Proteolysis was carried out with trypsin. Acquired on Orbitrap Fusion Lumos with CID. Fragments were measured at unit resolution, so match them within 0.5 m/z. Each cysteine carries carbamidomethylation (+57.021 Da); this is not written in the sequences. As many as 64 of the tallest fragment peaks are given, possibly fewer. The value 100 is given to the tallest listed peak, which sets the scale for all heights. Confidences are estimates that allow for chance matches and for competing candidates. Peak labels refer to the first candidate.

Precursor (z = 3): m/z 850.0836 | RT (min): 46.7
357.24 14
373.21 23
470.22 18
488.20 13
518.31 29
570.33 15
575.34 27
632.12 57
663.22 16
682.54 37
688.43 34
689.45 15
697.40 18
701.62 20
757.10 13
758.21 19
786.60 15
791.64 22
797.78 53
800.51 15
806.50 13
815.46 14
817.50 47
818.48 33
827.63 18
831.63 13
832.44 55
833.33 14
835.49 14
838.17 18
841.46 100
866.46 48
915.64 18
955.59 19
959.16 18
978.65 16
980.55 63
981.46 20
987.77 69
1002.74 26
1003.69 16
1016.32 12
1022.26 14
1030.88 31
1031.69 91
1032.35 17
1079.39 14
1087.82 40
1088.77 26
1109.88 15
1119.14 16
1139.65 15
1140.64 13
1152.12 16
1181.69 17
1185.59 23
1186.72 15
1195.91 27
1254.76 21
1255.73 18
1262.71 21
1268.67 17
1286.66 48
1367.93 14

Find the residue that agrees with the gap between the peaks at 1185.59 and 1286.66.
The difference is 101.07, which corresponds to threonine (T), residue mass 101.05.

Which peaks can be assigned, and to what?
373.21 y3 +VVR | 688.43 y6 +LSD | 817.50 y7 +E | 980.55 y8 +Y | 1262.71 y11 +PGK | 632.12 y11(2+) | 682.54 y12(2+) +T | 959.16 y16(2+) | 1087.82 y19(2+) +LSG | 1152.12 y20(2+) +E | 1195.91 y21(2+) +S | 955.59 b9 | 1185.59 b11 +TE | 1286.66 b12 +T | 357.24 b4-H2O | 470.22 b5-H2O or y4-H2O | 488.20 b5 or y4 | 575.34 y5 or b6 | 797.78 y14(2+) or y21(3+) | 978.65 b18-H2O(2+) or y17-H2O(2+) | 987.77 y17(2+) or b18(2+) | 1022.26 b19-H2O(2+) or y18-H2O(2+) | 1030.88 b19(2+) or y18(2+) | 689.45 y6+i | 981.46 y8+i | 1186.72 b11+i

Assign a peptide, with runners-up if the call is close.
SASELSGWHTETPGKYELSDVVR
Assignment confidence: 0.99

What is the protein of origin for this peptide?
Malolactic enzyme (H641_07155, U1GCG6), residues 364 to 386 (not unique: other genes encoding it, 1).